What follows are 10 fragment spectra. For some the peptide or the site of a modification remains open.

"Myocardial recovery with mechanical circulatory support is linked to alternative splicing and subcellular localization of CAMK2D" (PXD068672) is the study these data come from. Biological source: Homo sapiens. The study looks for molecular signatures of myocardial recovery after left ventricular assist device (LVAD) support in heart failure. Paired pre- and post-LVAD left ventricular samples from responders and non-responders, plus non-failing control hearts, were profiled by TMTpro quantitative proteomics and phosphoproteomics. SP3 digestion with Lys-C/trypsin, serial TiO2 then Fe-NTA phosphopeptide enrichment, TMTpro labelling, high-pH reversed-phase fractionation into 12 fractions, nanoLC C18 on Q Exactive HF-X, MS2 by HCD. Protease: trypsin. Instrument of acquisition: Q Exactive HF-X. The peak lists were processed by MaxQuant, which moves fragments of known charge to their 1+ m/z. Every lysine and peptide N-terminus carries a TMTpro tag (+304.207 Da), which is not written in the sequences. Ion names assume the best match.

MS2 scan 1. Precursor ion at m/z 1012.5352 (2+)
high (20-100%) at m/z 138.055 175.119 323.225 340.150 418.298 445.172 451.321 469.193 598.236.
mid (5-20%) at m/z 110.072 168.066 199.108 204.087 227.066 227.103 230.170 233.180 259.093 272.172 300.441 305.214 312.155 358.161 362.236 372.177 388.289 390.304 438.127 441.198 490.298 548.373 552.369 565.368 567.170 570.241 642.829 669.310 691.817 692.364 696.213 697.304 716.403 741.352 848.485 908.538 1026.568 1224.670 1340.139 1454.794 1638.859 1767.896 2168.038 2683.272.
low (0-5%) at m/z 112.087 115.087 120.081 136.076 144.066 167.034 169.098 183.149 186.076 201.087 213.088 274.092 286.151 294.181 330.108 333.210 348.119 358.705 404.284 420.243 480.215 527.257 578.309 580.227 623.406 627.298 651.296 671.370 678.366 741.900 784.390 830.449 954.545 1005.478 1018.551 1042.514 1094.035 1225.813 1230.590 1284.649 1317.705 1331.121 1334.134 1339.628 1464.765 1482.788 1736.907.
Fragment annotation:
* 451.321 = y(1)
* 552.369 = y(2)
* 623.406 = y(3)
* 908.538 = y(6)
* 418.298 = b(1)
* 565.368 = b(2)
* 848.485 = b(5)
* 1018.551 = b(7)-H3PO4
* 390.304 = a(1)
* 120.081 = immonium F
* 305.214 = tag ion
Proposed sequence: LFPADTS[+79.9663]PSTATK
Confidence: likely, 65%
Other contenders: LFPADT[+79.9663]SPSTATK [long shot, 20%]
Source protein: Zinc finger CCHC domain-containing protein 8 (ZCCHC8, Q6NZY4)
Precursor neutral mass: 2023.056 Da

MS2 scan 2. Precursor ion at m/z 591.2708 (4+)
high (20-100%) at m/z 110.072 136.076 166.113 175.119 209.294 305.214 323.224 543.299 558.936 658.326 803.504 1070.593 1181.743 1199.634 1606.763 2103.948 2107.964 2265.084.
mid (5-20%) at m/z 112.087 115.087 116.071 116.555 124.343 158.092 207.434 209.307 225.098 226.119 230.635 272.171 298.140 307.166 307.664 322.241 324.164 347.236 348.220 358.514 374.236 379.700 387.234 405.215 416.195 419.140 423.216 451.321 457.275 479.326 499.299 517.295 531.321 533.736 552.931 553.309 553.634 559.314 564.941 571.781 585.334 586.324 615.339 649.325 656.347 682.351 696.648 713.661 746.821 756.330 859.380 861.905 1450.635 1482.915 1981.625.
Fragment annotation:
* 175.119 = y(1)
* 166.113 = y(2)++
* 230.635 = y(3)++
* 387.234 = b(4)++
* 1070.593 = b(7)
* 1199.634 = b(8)
* 1606.763 = b(11)
* 158.092 = y(1)-NH3
* 543.299 = y(4)-H3PO4
* 658.326 = y(5)-H3PO4
* 531.321 = b(2)-NH3
* 298.140 = internal-PAE
* 112.087 = immonium R-NH3
* 136.076 = immonium Y
* 305.214 = tag ion
Proposed sequence: SRPQPAEEYEDDT[+79.9663]ERR
Confidence: near certain, 99%
Chemical formula: C88[13C]7H150N27[15N]2O39P
Bonds covered: 7 of 15
Source protein: Titin (TTN, Q8WZ42)
Precursor neutral mass: 2361.054 Da

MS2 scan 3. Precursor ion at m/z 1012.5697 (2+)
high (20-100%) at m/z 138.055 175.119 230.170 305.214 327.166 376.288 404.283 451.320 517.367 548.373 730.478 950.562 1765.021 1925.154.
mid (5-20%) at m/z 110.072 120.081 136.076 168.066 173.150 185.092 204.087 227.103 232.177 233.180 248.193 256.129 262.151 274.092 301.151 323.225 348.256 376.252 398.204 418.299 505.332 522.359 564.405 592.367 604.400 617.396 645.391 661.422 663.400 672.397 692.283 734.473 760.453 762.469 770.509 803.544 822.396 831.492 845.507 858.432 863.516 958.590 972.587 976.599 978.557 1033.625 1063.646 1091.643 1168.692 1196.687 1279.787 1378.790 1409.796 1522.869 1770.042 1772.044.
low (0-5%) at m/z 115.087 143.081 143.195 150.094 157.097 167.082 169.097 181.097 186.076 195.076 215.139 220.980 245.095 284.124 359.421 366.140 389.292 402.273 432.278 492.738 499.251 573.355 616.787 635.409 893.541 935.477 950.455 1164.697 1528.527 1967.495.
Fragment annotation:
* 451.320 = y(1)
* 548.373 = y(2)
* 404.283 = b(1)
* 517.367 = b(2)
* 604.400 = b(3)
* 661.422 = b(4)
* 762.469 = b(5)
* 863.516 = b(6)
* 976.599 = b(7)
* 1033.625 = b(8)
* 1196.687 = b(9)
* 617.396 = y(3)-H3PO4
* 730.478 = y(4)-H3PO4
* 893.541 = y(5)-H3PO4
* 950.562 = y(6)-H3PO4
* 1063.646 = y(7)-H3PO4
* 1164.697 = y(8)-H3PO4
* 1409.796 = y(11)-H3PO4
* 1522.869 = y(12)-H3PO4
* 845.507 = b(6)-H2O
* 958.590 = b(7)-H2O
* 1378.790 = b(11)-H3PO4
* 376.288 = a(1)
* 734.473 = a(5)
* 1168.692 = a(9)
* 215.139 = internal-TL
* 136.076 = immonium Y
* 305.214 = tag ion
Proposed sequence: VISGTTLGYLS[+79.9663]PK
Confidence: near certain, 99%
Chemical formula: C77[13C]14H153N16[15N]4O28P
Bonds covered: 11 of 12
Source protein: Double-stranded RNA-binding protein Staufen homolog 2 (STAU2, Q9NUL3)
Precursor neutral mass: 2023.125 Da

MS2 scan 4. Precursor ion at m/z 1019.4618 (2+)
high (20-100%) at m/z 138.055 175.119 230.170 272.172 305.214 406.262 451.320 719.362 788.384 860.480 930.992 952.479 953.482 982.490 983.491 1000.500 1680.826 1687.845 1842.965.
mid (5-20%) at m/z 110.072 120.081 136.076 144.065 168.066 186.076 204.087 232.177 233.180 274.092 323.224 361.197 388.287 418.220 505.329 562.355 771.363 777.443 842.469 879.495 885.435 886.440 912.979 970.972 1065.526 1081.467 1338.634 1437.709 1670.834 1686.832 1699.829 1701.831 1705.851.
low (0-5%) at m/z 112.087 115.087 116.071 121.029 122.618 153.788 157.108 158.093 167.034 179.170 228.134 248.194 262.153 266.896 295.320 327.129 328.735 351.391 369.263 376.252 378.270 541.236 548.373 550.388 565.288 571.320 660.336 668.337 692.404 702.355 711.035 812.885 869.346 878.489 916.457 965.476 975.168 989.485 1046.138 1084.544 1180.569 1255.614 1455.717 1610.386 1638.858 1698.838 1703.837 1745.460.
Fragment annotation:
* 175.119 = y(1)
* 361.197 = y(2)
* 418.220 = y(3)
* 565.288 = y(4)
* 719.362 = y(6)
* 406.262 = b(1)
* 505.329 = b(2)
* 562.355 = b(3)
* 777.443 = b(5)
* 157.108 = y(1)-H2O
* 158.093 = y(1)-NH3
* 788.384 = y(7)-H3PO4
* 885.435 = y(8)-H3PO4
* 982.490 = y(9)-H3PO4
* 860.480 = b(6)-H3PO4
* 378.270 = a(1)
* 112.087 = immonium R-NH3
* 120.081 = immonium F
* 305.214 = tag ion
* 886.440 = y(8)-H3PO4 isotope
Proposed sequence: TVGTNT[+79.9663]PPS[+79.9663]PGFGWR
Confidence: near certain, 99%
Chemical formula: C79[13C]7H131N21[15N]2O30P2
Bonds covered: 9 of 14
Source protein: Tensin-1 (TNS1, Q9HBL0)
Precursor neutral mass: 2036.909 Da

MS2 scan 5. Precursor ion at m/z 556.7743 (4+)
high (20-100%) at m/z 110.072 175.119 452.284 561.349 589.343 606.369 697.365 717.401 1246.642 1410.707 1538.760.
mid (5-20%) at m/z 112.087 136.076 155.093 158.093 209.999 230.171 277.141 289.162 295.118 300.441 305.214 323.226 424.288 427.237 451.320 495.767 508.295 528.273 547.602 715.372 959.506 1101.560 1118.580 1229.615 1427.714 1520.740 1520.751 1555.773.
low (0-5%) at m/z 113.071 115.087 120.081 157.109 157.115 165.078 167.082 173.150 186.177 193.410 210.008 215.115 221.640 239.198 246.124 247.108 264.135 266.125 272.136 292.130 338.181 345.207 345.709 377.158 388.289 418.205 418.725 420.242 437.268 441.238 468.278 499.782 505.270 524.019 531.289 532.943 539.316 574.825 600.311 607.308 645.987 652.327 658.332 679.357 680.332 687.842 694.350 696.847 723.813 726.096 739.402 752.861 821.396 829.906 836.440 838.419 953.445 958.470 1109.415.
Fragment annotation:
* 175.119 = y(1)
* 289.162 = y(3)
* 418.205 = y(4)
* 531.289 = y(5)
* 452.284 = b(1)
* 589.343 = b(2)
* 717.401 = b(3)
* 715.372 = b(8)++
* 157.109 = y(1)-H2O
* 158.093 = y(1)-NH3
* 215.115 = y(2)-NH3
* 272.136 = y(3)-NH3
* 600.311 = y(6)-H3PO4
* 697.365 = y(7)-H3PO4
* 427.237 = y(8)-H3PO4++
* 1246.642 = y(11)-H3PO4
* 1118.580 = b(6)-H2O
* 424.288 = a(1)
* 561.349 = a(2)
* 264.135 = internal-QY-CO
* 266.125 = internal-HQ
* 292.130 = internal-QY
* 110.072 = immonium H
* 112.087 = immonium R-NH3
* 120.081 = immonium F
* 136.076 = immonium Y
* 305.214 = tag ion
Proposed sequence: FHQYQQHRPS[+79.9663]LEGGR
Confidence: near certain, 99%
Chemical formula: C88[13C]7H144N29[15N]2O29P
Bonds covered: 8 of 14
Source protein: Proline-rich nuclear receptor coactivator 1 (PNRC1, Q12796)
Precursor neutral mass: 2223.068 Da

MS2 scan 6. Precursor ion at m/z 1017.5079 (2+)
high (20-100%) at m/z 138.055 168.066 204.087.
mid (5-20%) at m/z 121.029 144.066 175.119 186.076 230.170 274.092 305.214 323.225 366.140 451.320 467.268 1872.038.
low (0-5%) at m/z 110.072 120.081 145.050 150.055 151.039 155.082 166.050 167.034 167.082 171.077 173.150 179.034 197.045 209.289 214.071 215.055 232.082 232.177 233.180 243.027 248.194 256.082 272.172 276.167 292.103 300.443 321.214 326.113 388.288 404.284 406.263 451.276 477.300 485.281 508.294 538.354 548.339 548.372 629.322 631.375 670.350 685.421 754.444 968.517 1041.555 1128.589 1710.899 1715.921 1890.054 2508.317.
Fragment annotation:
* 451.320 = y(1)
* 538.354 = y(2)
* 685.421 = y(3)
* 406.263 = b(1)
* 477.300 = b(2)
* 548.339 = b(3)
* 754.444 = y(4)-H3PO4
* 1041.555 = y(7)-H3PO4
* 1128.589 = y(8)-H3PO4
* 631.375 = b(4)-CH4SO
* 968.517 = prec-H3PO4++
* 120.081 = immonium F
* 305.214 = tag ion
Proposed sequence: TAAM[+15.9949]LSSAES[+79.9663]FSK
Confidence: likely, 70%
Other contenders: TAAM[+15.9949]LSS[+79.9663]AESFSK [long shot, 10%]
Source protein: Syntaxin-binding protein 5 (STXBP5, Q5T5C0)
Precursor neutral mass: 2033.001 Da

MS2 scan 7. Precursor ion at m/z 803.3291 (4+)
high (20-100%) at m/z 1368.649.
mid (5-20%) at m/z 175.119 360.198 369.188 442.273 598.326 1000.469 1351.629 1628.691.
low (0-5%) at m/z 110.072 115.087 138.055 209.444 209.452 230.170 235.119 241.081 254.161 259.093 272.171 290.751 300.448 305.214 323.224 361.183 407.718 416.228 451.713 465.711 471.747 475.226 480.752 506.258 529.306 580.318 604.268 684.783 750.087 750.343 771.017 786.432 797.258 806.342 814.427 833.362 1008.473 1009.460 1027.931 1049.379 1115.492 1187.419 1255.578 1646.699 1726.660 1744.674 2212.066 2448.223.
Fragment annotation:
* 175.119 = y(1)
* 361.183 = y(3)
* 1115.492 = y(10)
* 1368.649 = y(12)
* 442.273 = b(1)
* 529.306 = b(2)
* 465.711 = b(5)++
* 1351.629 = y(12)-NH3
* 1027.931 = y(18)-H3PO4++
* 598.326 = b(3)-H3PO4
* 480.752 = b(6)-H3PO4++
* 1744.674 = b(12)-H3PO4
* 235.119 = internal-PH
* 241.081 = internal-EE-H2O
* 254.161 = internal-PR
* 259.093 = internal-EE
* 369.188 = internal-DPR
* 110.072 = immonium H
* 305.214 = tag ion
Proposed sequence: HSS[+79.9663]PHQS[+79.9663]EDEEDPRNGPLEEDGER
Confidence: very likely, 90%
Chemical formula: C117[13C]7H191N37[15N]2O57P2
Bonds covered: 7 of 23
Source protein: Glycogen [starch] synthase, muscle (GYS1, P13807)
Precursor neutral mass: 3209.287 Da

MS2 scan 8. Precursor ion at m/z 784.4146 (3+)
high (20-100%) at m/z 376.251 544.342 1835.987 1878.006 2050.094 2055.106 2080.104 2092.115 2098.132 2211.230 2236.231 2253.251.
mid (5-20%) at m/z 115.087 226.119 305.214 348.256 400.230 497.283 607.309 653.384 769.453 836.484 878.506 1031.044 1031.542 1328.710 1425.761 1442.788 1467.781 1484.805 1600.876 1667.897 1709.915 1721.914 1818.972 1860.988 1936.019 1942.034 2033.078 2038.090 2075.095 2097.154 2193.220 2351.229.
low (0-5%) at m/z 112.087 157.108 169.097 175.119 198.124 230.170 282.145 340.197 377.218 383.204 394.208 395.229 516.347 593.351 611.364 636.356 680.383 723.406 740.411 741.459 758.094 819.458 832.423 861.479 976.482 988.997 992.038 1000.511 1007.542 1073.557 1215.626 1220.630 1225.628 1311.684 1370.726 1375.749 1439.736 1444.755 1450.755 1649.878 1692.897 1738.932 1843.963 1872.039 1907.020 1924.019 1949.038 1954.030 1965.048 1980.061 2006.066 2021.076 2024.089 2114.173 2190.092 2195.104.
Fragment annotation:
* 175.119 = y(1)
* 400.230 = y(3)
* 653.384 = y(5)
* 976.482 = y(7)
* 376.251 = b(1)
* 544.342 = b(3)
* 769.453 = b(5)
* 1375.749 = b(11)
* 157.108 = y(1)-H2O
* 383.204 = y(3)-NH3
* 636.356 = y(5)-NH3
* 878.506 = y(7)-H3PO4
* 1484.805 = y(13)-H3PO4
* 1709.915 = y(15)-H3PO4
* 1878.006 = y(17)-H3PO4
* 1600.876 = b(13)-H3PO4
* 348.256 = a(1)
* 516.347 = a(3)
* 741.459 = a(5)
* 2351.229 = prec
* 112.087 = immonium R-NH3
* 305.214 = tag ion
Proposed sequence: APAPQPPSLPDRS[+79.9663]PRPQR
Confidence: very likely, 90%
Chemical formula: C93[13C]7H165N30[15N]2O31P
Bonds covered: 7 of 17
Source protein: Synaptopodin (SYNPO, Q8N3V7)
Precursor neutral mass: 2350.222 Da

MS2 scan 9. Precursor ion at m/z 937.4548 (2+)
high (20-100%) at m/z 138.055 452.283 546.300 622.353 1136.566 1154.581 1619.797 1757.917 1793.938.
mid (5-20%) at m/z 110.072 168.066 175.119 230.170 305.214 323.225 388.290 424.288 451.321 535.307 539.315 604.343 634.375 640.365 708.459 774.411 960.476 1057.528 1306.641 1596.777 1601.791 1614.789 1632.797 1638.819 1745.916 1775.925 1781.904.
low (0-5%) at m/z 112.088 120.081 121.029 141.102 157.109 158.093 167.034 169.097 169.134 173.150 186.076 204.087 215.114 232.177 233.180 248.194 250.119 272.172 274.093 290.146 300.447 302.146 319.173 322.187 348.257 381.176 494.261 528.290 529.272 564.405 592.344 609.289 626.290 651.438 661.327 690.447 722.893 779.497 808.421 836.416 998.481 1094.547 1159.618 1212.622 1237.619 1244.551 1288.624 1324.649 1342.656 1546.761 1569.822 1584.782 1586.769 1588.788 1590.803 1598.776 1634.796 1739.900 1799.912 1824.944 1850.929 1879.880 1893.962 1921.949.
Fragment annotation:
* 175.119 = y(1)
* 319.173 = y(3)
* 546.300 = y(6)
* 661.327 = y(7)
* 774.411 = y(8)
* 960.476 = y(10)
* 1057.528 = y(11)
* 529.272 = y(11)++
* 1154.581 = y(12)
* 452.283 = b(1)
* 539.315 = b(2)
* 157.109 = y(1)-H2O
* 158.093 = y(1)-NH3
* 215.114 = y(2)-NH3
* 302.146 = y(3)-NH3
* 528.290 = y(6)-H2O
* 1136.566 = y(12)-H2O
* 1237.619 = y(13)-H3PO4
* 1324.649 = y(14)-H3PO4
* 622.353 = b(3)-H3PO4
* 424.288 = a(1)
* 381.176 = internal-PPGE
* 494.261 = internal-PPGEL
* 609.289 = internal-PPGELD
* 112.088 = immonium R-NH3
* 120.081 = immonium F
* 305.214 = tag ion
Proposed sequence: FST[+79.9663]PPGELDGGISGR
Confidence: near certain, 99%
Chemical formula: C72[13C]7H126N19[15N]2O29P
Bonds covered: 10 of 14
Source protein: BCL11 transcription factor A (BCL11A, Q9H165)
Precursor neutral mass: 1872.895 Da

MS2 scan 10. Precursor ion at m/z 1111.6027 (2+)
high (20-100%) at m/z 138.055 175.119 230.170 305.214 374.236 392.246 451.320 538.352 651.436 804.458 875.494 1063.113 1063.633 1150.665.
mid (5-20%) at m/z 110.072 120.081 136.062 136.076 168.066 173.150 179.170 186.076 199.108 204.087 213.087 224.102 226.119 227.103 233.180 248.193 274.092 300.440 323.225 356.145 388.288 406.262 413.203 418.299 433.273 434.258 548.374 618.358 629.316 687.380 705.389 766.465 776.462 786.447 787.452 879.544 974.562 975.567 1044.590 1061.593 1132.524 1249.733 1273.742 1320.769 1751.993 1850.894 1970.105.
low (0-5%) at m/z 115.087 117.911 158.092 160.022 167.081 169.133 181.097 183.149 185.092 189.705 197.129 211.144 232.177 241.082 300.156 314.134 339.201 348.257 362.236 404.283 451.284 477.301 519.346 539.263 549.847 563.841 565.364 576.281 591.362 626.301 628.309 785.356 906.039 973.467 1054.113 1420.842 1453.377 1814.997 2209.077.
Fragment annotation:
* 451.320 = y(1)
* 538.352 = y(2)
* 651.436 = y(3)
* 766.465 = y(4)
* 879.544 = y(5)
* 1063.633 = y(7)
* 1150.665 = y(8)
* 1249.733 = y(9)
* 1320.769 = y(10)
* 973.467 = b(6)
* 618.358 = b(3)-H3PO4
* 705.389 = b(4)-H3PO4
* 785.356 = b(4)-H2O
* 804.458 = b(5)-H3PO4
* 875.494 = b(6)-H3PO4
* 974.562 = b(7)-H3PO4
* 1061.593 = b(8)-H3PO4
* 413.203 = internal-PSLD
* 120.081 = immonium F
* 305.214 = tag ion
* 975.567 = b(7)-H3PO4 isotope
Proposed sequence: S[+79.9663]PFSVAVSPSLDLSK
Confidence: very likely, 95%
Other contenders: SPFS[+79.9663]VAVSPSLDLSK [long shot, 5%]
Chemical formula: C85[13C]14H163N18[15N]4O32P
Bonds covered: 9 of 14
Source protein: Filamin-A (FLNA, P21333)
Precursor neutral mass: 2221.191 Da